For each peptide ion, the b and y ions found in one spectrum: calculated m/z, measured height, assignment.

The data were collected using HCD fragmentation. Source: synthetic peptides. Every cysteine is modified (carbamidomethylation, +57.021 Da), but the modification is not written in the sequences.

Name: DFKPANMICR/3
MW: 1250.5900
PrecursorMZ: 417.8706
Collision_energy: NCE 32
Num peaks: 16
175.119 31 y1+
224.620 2 y3++
263.103 5 b2+
290.141 2 y4++
335.150 100 y2+
391.198 3 b3+
431.207 9 y7++
448.234 68 y3+
495.255 9 y8++
559.287 8 b5+
579.274 23 y4+
673.330 11 b6+
693.317 8 y5+
764.354 9 y6+
804.371 5 b7+
861.407 14 y7+

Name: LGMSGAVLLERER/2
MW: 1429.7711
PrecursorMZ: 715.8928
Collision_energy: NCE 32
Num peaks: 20
171.113 21 b2+
175.119 100 y1+
302.153 7 b3+
304.162 10 y2+
460.263 49 y3+
493.293 7 y8++
517.244 25 b6+
521.804 24 y9++
565.320 32 y10++
616.312 30 b7+
630.840 42 y11++
659.351 70 y12++
702.389 25 y5+
729.396 12 b8+
815.473 38 y6+
914.542 10 y7+
985.579 8 y8+
1042.600 11 y9+
1129.632 12 y10+
1256.667 48 b12+

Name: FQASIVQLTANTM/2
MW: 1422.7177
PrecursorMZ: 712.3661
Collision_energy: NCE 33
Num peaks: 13
150.058 25 y1+
251.106 48 y2+
276.134 100 b2+
365.149 9 y3+
434.203 10 b4+
436.186 4 y4+
537.234 8 y5+
547.287 13 b5+
646.356 9 b6+
650.318 6 y6+
774.414 8 b7+
778.376 3 y7+
887.499 6 b8+

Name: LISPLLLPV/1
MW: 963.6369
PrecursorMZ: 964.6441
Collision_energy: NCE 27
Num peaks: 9
215.139 5 y2+
227.175 2 b2+
314.207 2 b3+
328.223 5 y3+
411.260 12 b4+
524.344 38 b5+
637.428 100 b6+
651.444 9 y6+
750.512 67 b7+

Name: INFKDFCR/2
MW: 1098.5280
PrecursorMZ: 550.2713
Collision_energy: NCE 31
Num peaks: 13
175.119 10 y1+
228.134 59 b2+
335.150 5 y2+
363.174 16 y5++
375.203 7 b3+
436.708 44 y6++
482.218 44 y3+
493.729 87 y7++
597.245 100 y4+
618.325 4 b5+
725.340 75 y5+
872.408 83 y6+
986.451 24 y7+

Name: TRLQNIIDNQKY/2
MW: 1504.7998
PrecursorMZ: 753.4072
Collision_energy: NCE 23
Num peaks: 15
258.156 5 b2+
310.176 36 y2+
499.299 13 b4+
552.278 40 y4+
598.823 11 b10++
613.342 13 b5+
662.870 37 b11++
667.305 30 y5+
726.426 44 b6+
780.389 12 y6+
839.510 88 b7+
954.537 80 b8+
1007.516 7 y8+
1068.580 28 b9+
1196.638 100 b10+

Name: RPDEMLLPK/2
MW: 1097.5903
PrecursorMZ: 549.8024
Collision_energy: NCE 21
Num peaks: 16
147.113 3 y1+
244.166 100 y2+
254.161 10 b2+
357.250 5 y3+
369.188 13 b3+
371.681 2 b6++
428.223 4 b7++
476.750 4 b8++
498.231 2 b4+
601.374 4 y5+
629.271 3 b5+
730.417 12 y6+
742.355 12 b6+
845.444 8 y7+
855.439 90 b7+
942.496 3 y8+

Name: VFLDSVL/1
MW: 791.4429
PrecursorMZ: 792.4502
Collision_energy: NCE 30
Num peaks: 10
231.170 8 y2+
247.144 84 b2+
318.202 3 y3+
360.228 30 b3+
433.229 16 y4+
475.255 63 b4+
546.313 29 y5+
562.287 93 b5+
661.356 100 b6+
693.382 3 y6+

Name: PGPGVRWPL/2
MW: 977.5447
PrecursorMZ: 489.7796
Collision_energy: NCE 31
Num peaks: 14
132.102 7 y1+
155.081 28 b2+
229.155 16 y2+
375.706 6 b7++
412.742 83 y7++
415.234 6 y3+
441.253 8 y8++
564.325 7 b6+
571.335 10 y4+
670.404 10 y5+
727.425 43 y6+
824.478 53 y7+
847.457 12 b8+
881.499 100 y8+

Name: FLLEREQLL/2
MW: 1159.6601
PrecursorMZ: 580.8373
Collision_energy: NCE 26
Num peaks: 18
132.102 13 y1+
245.186 23 y2+
261.160 71 b2+
373.245 1 y3+
374.244 7 b3+
450.761 8 y7++
458.748 31 b7++
503.286 2 b4+
507.303 3 y8++
515.290 15 b8++
658.388 9 y5+
659.388 6 b5+
787.431 29 y6+
788.430 12 b6+
900.515 100 y7+
916.489 43 b7+
1013.599 9 y8+
1029.573 13 b8+

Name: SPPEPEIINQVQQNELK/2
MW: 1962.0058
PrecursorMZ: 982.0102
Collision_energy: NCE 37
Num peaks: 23
147.113 17 y1+
185.092 100 b2+
260.197 21 y2+
282.145 56 b3+
389.239 7 y3+
411.187 32 b4+
503.282 25 y4+
631.341 19 y5+
637.283 3 b6+
750.367 6 b7+
759.400 32 y6+
776.920 2 y13++
858.468 25 y7+
863.451 2 b8+
938.494 6 y16++
977.494 2 b9+
986.527 12 y8+
1100.569 29 y9+
1213.654 17 y10+
1326.738 6 y11+
1455.780 3 y12+
1552.833 20 y13+
1778.928 7 y15+